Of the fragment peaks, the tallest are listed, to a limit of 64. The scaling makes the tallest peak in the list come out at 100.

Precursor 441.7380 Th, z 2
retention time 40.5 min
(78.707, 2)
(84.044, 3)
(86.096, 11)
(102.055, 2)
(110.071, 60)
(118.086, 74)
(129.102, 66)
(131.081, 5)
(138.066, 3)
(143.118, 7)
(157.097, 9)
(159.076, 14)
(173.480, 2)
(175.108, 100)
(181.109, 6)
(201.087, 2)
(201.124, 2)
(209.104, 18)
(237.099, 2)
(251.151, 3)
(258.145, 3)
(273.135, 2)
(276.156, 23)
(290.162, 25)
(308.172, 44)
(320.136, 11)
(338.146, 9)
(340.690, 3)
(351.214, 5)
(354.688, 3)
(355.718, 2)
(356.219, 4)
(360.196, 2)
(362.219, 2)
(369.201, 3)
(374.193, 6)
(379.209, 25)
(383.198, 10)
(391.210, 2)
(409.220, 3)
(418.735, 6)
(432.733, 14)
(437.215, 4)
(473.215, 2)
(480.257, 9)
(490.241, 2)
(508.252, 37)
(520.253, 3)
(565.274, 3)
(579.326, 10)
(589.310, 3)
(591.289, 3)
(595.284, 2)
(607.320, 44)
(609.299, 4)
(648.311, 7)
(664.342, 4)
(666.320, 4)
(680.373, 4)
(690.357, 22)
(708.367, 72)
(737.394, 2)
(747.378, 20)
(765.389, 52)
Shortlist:
1. GLHAEVTGV	confident, 99%
PTMs: none
Error: +0.9 ppm
Share of listed intensity explained: 85%
Cleavages seen: 6 of 8
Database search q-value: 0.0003
Organism: Homo sapiens
Measured neutral mass: 881.461 Da
Matched peaks:
118.086  y1
175.108  y2
276.156  y3
308.172  b3
379.209  b4
508.252  b5
607.320  b6
708.367  b7
354.688  b7++
765.389  b8
383.198  b8++
157.097  y2-H2O
258.145  y3-H2O
290.162  b3-H2O
490.241  b5-H2O
589.310  b6-H2O
690.357  b7-H2O
747.378  b8-H2O
374.193  b8-H2O++
143.118  a2
351.214  a4
480.257  a5
579.326  a6
680.373  a7
737.394  a8
432.733  p-H2O++
131.081  internal-TG-CO
159.076  internal-TG
181.109  internal-HA-CO
201.087  internal-AE
201.124  internal-VT
209.104  internal-HA
251.151  internal-LH
320.136  internal-HAE-H2O
338.146  internal-HAE
437.215  internal-HAEV
84.044  immonium E-H2O
86.096  immonium L/I
102.055  immonium E
110.071  immonium H

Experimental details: Species: Homo sapiens. Recorded for this sample: run type: fraction series; strain: SK-N-MC expressing HLA-A*02:01; material: cells; health: Ewing sarcoma; treatment: interferon gamma; dose: 100 IU/mL; time: 24 h; extract: HLA class I peptides (bb7.2 immunoprecipitation); fraction: 4. Prep note: protease digestion skipped. Precursors were fragmented using HCD; instrument: Orbitrap Fusion.